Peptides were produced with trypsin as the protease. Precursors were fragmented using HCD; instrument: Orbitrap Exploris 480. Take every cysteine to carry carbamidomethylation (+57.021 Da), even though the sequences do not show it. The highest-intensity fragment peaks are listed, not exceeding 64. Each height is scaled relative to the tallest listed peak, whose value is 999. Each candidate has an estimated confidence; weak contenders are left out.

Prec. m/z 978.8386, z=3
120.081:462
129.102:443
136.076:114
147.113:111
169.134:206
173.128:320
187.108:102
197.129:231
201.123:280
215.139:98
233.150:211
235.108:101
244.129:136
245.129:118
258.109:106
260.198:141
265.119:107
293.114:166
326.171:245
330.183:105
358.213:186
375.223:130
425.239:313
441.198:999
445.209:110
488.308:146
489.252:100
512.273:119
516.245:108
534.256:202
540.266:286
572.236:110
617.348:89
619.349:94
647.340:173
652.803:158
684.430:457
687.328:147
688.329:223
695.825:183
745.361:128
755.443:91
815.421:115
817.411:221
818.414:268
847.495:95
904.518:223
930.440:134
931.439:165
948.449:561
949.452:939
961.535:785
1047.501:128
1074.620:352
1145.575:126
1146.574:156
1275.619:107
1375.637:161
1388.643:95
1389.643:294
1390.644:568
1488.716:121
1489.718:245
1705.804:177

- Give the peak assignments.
  147.11 → y1 +K
260.20 → y2 +I
375.22 → y3 +D
488.31 → y4 +L
684.43 → y6 +PV
847.50 → y7 +Y
904.52 → y8 +G
961.54 → y9 +G
1074.62 → y10 +L
293.11 → b2 +EY
534.26 → b5 +IGA
647.34 → b6 +I
1047.50 → b10
1375.64 → b13 +QEA
1488.72 → b14 +L
129.10 → y1-18
445.21 → b4-18
516.25 → b5-18
265.12 → a2
619.35 → a6
244.13 → internal SGV
425.24 → internal PVLD
136.08 → Y immonium

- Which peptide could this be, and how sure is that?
  EYIGAIDN[+0.9840]GIQEALESGVLGGYPVLDIK [good, 95%]

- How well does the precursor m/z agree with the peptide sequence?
  Taking 978.8376 as the calculated m/z, the error equals +1.0 ppm.

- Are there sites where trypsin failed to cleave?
  Count: 0.

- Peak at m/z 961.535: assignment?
  The signal at m/z 961.535 corresponds to y9, namely the last 9 residues (GGYPVLDIK), charge 1+.